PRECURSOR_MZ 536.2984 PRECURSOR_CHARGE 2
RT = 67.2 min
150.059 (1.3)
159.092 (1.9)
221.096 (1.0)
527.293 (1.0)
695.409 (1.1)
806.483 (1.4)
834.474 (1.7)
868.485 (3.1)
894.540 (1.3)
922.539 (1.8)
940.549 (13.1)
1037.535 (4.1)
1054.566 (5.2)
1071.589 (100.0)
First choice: WPRVRGVAM
Estimated confidence: 90%
Elemental formula: C48H78N16O10S
Calculated monoisotopic mass: 1070.5808 Da
Precursor mass error: +1.4 ppm
Share of listed intensity explained: 83%
Cleavages seen: 3 of 8
Order not fixed by the main ion series: W1-R5, G6-V7
Annotation: 150.059 [y1+], 221.096 [y2+], 695.409 [b5+], 922.539 [b8+], 868.485 [y8-NH3+], 834.474 [b7-NH3+], 894.540 [a8+], 527.293 [precursor-H2O++], 1071.589 [precursor+], 159.092 [imm W]

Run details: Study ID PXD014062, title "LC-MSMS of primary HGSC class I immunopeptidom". In terms of species, the sample is from Homo sapiens. Take into account that no protease digestion was applied to these peptides. Source instrument: Q Exactive HF.